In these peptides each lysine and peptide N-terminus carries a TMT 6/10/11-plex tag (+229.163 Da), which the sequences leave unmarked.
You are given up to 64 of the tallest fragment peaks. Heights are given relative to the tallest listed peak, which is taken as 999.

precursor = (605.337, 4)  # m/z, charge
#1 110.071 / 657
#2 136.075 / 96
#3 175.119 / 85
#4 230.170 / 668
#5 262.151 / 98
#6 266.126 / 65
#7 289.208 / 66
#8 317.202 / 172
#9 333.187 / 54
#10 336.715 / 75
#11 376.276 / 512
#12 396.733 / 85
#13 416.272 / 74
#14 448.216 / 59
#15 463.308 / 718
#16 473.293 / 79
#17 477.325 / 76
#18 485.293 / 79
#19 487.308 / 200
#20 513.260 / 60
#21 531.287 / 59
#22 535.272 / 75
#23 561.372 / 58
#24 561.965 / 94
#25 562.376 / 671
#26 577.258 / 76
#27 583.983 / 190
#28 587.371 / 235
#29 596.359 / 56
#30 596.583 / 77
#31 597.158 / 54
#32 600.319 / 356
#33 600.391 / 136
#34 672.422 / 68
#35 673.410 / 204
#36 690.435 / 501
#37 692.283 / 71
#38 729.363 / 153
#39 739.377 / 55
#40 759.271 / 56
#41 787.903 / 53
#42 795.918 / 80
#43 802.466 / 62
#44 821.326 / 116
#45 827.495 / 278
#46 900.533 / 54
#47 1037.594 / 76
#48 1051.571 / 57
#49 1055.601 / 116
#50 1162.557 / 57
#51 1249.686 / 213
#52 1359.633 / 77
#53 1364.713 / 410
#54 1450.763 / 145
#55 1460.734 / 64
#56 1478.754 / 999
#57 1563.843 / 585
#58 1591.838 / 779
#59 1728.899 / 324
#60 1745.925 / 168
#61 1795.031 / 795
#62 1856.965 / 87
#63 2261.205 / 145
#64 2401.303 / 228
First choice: SPADEYKDNLHQVSK (confident, 99%)
Modified residues: only the fixed ones
Monoisotopic mass: 2417.3159 Da
Share of listed intensity explained: 70%
Observed mass: 2417.319 Da
Ion assignments: 1478.754 is b9; 1591.838 is b10; 463.308 is y2; 562.376 is y3; 230.170 is whole tag; 110.071 is imm. H; 1563.843 is a10; 376.276 is y1; 690.435 is y4; 1364.713 is b8; 600.319 is b4; 1728.899 is b11; 827.495 is y5; 1249.686 is b7; 673.410 is y4-NH3; 317.202 is b1; 729.363 is b5; 1450.763 is a9; 136.075 is imm. Y; 1856.965 is b12; 473.293 is KD internal; 485.293 is b3; 1037.594 is y7-NH3; 336.715 is y4-H2O^2+; 672.422 is y4-H2O; 289.208 is a1; 266.126 is HQ internal; 1460.734 is b9-H2O; 1051.571 is y14^2+; 787.903 is b10-NH3^2+

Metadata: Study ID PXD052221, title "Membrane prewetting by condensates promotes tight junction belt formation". The sample was taken from Canis lupus familiaris. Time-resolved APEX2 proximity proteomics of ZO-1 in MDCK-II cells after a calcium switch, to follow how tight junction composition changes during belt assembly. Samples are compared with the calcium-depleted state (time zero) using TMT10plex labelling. Sample details: strain: MDCK-II. The sample was digested using trypsin. The spectra were recorded on Orbitrap Fusion Lumos.